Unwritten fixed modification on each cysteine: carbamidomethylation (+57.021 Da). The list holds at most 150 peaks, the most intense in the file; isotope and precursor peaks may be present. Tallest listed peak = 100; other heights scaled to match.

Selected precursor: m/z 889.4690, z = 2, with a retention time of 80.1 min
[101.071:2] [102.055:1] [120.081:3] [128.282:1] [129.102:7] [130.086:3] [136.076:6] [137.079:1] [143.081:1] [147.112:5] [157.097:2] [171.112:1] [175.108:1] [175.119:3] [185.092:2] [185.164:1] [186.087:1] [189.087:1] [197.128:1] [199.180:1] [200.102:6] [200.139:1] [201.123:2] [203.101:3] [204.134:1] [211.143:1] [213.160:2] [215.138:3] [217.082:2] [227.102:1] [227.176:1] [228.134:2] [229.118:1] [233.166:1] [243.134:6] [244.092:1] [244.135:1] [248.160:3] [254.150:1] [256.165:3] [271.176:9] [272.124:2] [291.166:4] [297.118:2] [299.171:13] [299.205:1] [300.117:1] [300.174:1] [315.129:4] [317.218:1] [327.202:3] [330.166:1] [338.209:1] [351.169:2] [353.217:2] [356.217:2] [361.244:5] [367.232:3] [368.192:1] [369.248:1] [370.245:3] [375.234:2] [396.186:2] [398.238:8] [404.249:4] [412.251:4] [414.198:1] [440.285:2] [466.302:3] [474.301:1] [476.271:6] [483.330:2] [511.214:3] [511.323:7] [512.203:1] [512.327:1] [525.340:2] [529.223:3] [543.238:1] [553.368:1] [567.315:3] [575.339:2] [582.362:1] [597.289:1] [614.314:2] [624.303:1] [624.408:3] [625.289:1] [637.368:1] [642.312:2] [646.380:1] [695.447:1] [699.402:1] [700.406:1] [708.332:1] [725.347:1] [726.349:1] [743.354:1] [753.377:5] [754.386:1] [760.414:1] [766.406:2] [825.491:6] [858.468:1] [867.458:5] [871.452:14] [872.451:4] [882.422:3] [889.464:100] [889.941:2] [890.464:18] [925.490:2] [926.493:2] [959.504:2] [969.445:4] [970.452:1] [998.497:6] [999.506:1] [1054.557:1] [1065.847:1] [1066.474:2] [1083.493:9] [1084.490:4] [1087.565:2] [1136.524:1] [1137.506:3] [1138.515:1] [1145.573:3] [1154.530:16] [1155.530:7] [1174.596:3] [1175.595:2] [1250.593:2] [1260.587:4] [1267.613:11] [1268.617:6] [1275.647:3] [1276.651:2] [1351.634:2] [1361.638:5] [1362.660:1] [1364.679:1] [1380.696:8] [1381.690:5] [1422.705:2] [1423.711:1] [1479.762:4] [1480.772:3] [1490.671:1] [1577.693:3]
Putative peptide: AAGVVLLANSEGEYLGSK
ID confidence: high, 99%
Mods: none
Molecular formula: C78H128N20O27
Backbone bonds with an ion: 14 of 17
Protein's organism: Marchantia polymorpha
Order taken from the database: G12-E13, G16-S17
Peaks accounted for: y1 at 147.112, y3 at 291.166, y4 at 404.249, y5 at 567.315, y7 at 753.377, y8 at 882.422, y9 at 969.445, y10 at 1083.493, y11 at 1154.530, y12 at 1267.613, y13 at 1380.696, y14 at 1479.762, b2 at 143.081, b3 at 200.102, b4 at 299.171, b5 at 398.238, b6 at 511.323, b7 at 624.408, b8 at 695.447, y1-H2O at 129.102, y1-NH3 at 130.086, y10-NH3 at 1066.474, y11-H2O at 1136.524, y11-NH3 at 1137.506, y12-NH3 at 1250.593, a4 at 271.176, a5 at 370.245, a6 at 483.330, precursor++ at 889.464, int(AGV) at 228.134, int(GVV) at 256.165, int(AGVV) at 327.202, int(GVVL) at 369.248, imm(E) at 102.055, imm(Y) at 136.076, imm(Y) isotope at 137.079, b4 isotope at 300.174, b6 isotope at 512.327, y7 isotope at 754.386, y9 isotope at 970.452, y10 isotope at 1084.490, y11-NH3 isotope at 1138.515, y11 isotope at 1155.530, y12 isotope at 1268.617, y13 isotope at 1381.690, y14 isotope at 1480.772
Likely interfering peptide: TTSETDFMTEYVVTR (2+), giving y1 at 175.119, b2 at 203.101, y3 at 375.234, y4 at 474.301, y5 at 637.368, y6 at 766.406, y7 at 867.458, y8 at 998.497, y10 at 1260.587, y11 at 1361.638, y12 at 1490.671

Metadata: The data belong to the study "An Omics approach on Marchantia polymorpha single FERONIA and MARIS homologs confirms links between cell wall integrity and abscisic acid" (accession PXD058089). Sample organism: Marchantia polymorpha. Conditions of this sample: run type: fraction series; material: thallus with rhizoids; pooled conditions: Tak-1, Tak-2, Mpfer-1, Mpmri-1; extract: strong cation exchange fractionation; fraction: SCX fraction 5. The sample was digested using trypsin. Spectra from Q Exactive Plus, fragmentation method HCD.